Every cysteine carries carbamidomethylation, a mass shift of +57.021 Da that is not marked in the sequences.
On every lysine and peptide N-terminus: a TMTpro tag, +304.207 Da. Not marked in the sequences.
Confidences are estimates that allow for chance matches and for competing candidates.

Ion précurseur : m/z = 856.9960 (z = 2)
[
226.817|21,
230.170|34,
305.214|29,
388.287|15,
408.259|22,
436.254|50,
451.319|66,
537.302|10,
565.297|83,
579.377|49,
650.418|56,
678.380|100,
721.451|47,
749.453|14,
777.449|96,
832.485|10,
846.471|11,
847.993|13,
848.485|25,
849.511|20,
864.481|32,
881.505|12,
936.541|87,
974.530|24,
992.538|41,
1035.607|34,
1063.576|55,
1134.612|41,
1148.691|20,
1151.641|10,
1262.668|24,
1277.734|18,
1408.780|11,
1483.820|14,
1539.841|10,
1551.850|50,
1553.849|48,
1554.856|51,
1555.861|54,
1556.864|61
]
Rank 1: MELVSQAAQK 0.99
Modified residues: only the fixed ones | Chemical formula: C62[13C]14H131N15[15N]4O22S | Monoisotopic mass: 1711.9788 Da | Explained intensity: 73% | Bonds covered: 9 of 9 | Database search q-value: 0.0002 | Residues the ladder does not order: none
Annotated peaks: 451.319 y1+ +K; 579.377 y2+ +Q; 650.418 y3+ +A; 721.451 y4+ +A; 849.511 y5+ +Q; 936.541 y6+ +S; 1035.607 y7+ +V; 1148.691 y8+ +L; 1277.734 y9+ +E; 436.254 b1+ +M; 565.297 b2+ +E; 678.380 b3+ +L; 777.449 b4+ +V; 864.481 b5+ +S; 992.538 b6+ +Q; 1063.576 b7+ +A; 1134.612 b8+ +A; 1262.668 b9+ +Q; 832.485 y5-NH3+; 846.471 b5-H2O+; 974.530 b6-H2O+; 408.259 a1+; 537.302 a2+; 749.453 a4+; 847.993 parent-H2O++; 848.485 parent-NH3++; 305.214 whole tag

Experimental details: Sample origin: Bdellovibrio bacteriovorus HD100. The digesting enzyme was trypsin. Mass spectrometer: Orbitrap Fusion Lumos.